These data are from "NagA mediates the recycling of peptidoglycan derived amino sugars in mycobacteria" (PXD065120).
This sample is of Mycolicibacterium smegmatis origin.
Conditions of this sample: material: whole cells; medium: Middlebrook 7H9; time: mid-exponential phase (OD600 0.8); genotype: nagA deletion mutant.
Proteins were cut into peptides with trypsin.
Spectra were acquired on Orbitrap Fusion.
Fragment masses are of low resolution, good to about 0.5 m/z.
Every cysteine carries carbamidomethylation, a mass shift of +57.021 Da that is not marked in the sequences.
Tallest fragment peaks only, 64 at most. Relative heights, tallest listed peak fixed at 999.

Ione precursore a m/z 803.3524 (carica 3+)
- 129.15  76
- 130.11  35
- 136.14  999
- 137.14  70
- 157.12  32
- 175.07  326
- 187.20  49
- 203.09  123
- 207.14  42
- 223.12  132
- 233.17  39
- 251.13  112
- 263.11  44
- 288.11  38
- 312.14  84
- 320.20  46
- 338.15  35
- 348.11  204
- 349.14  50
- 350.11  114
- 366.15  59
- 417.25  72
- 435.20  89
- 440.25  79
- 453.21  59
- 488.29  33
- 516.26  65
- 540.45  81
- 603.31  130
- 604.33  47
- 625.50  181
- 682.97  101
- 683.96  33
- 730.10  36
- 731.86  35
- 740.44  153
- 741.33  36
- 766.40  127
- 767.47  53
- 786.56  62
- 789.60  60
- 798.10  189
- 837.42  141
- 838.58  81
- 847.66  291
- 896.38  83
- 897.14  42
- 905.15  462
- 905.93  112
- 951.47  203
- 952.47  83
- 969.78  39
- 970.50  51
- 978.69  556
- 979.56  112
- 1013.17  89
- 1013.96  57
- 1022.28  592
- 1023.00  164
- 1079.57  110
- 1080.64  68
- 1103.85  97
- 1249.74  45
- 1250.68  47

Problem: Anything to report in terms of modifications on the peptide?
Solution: Modifications to report: none.

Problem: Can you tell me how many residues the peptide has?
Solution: A total of 20 residues.

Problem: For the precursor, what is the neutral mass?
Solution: It comes to 2407.035 Da, via (m/z − 1.00728) × 3.

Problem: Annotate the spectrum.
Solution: imm(Y) at 136.14, y17^2 at 1022.28, y16^2 at 978.69, y15^2 at 905.15, y1 or a2 at 175.07, y14^2 at 847.66, b3-18 at 348.11, y7 at 951.47, y13^2 at 798.10, y10^2 at 625.50, y12^2 at 740.44, y6 at 837.42, y4 at 603.31, y5 at 766.40, b2 at 203.09, y8 at 1079.57, y11^2 at 682.97, y18^2 at 1103.85, y17-18^2 at 1013.17, b4-18 at 435.20, y2 at 312.14, y7 isotope at 952.47, y15-17^2 or y15-18^2 at 896.38, y8^2 at 540.45, y6 isotope at 838.58, y3 at 440.25, y8 isotope at 1080.64, b14^2 at 786.56, b4 at 453.21, b3 at 366.15, y5 isotope at 767.47, y4 isotope at 604.33, y10 at 1249.74, a3 at 338.15

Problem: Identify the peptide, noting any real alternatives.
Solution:
- DSYSFDVDDDGLKNAYYQHR | 0.99

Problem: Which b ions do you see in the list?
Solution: b2, b3, b4 and b14.

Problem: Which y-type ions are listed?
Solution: y2, y3, y4, y5, y6, y7, y8, y10, y11, y12, y13, y14, y15, y16, y17 and y18.

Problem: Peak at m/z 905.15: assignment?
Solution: At m/z 905.15: y15^2, corresponding to the last 15 residues (DVDDDGLKNAYYQHR), charge 2+.